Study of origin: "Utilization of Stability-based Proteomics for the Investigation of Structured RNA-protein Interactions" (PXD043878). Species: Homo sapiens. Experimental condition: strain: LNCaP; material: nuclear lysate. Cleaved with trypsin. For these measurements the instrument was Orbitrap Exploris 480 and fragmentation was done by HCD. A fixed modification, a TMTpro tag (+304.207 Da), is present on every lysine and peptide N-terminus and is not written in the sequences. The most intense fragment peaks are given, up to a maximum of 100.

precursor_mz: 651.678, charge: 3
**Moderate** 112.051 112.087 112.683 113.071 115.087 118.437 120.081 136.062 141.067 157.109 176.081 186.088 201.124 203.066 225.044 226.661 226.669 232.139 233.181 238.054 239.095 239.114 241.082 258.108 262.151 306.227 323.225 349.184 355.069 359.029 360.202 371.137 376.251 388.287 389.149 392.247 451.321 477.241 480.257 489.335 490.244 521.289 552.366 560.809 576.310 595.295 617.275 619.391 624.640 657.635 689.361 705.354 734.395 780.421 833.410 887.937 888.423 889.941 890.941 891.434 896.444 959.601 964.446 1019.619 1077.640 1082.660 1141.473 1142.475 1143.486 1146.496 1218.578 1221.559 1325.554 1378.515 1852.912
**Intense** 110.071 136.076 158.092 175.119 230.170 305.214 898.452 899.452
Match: ALSRQEMQEVQSSR
Est. probability: 99%
Modified residues: only the fixed ones
Molecular formula: C73[13C]7H138N24[15N]2O28S
Monoisotopic mass: 1952.0070 Da
Explained intensity: 28%
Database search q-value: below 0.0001
Measured neutral mass: 1952.012 Da
Order taken from the database: S3-R4, Q5-E6
Fragment annotation: immonium R-NH3 at 112.087, y1-H2O at 157.109, y1-NH3 at 158.092, y1 at 175.119, y2 at 262.151, cleaved tag at 305.214, y3 at 349.184, internal QEM-H2O at 371.137, b1 at 376.251, internal QEM at 389.149, y4 at 477.241, b2 at 489.335, b7++ at 560.809, y5 at 576.310, b9++ at 689.361, y6 at 705.354, y7 at 833.410, y8 at 964.446, y10 at 1221.559